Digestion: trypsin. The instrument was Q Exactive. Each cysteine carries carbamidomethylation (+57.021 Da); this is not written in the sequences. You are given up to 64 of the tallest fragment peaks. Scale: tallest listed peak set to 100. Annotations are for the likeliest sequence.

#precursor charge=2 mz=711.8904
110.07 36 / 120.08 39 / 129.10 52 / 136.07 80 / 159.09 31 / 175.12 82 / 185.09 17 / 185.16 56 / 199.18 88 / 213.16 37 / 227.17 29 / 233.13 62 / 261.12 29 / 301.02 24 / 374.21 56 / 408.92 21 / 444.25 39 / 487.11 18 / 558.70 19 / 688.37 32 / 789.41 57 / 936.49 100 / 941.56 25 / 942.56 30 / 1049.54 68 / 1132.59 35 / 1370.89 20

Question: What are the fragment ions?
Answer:
m/z 120.08: Imm-F
m/z 175.12: y1
m/z 199.18: a2
m/z 227.17: b2
m/z 233.13: int. IM[+15.9949]-CO
m/z 261.12: int. IM[+15.9949]
m/z 374.21: b3
m/z 688.37: y6
m/z 789.41: y7
m/z 936.49: y8

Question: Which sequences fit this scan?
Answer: LIM[+15.9949]LFTNQASIR
Certainty: high
Alternative assignments: nothing close

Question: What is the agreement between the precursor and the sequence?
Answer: Using the theoretical m/z of 711.8923, one obtains an error of -2.7 ppm.

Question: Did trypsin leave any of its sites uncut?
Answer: Missed sites: 0.

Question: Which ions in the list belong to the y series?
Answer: y1, y6, y7 and y8.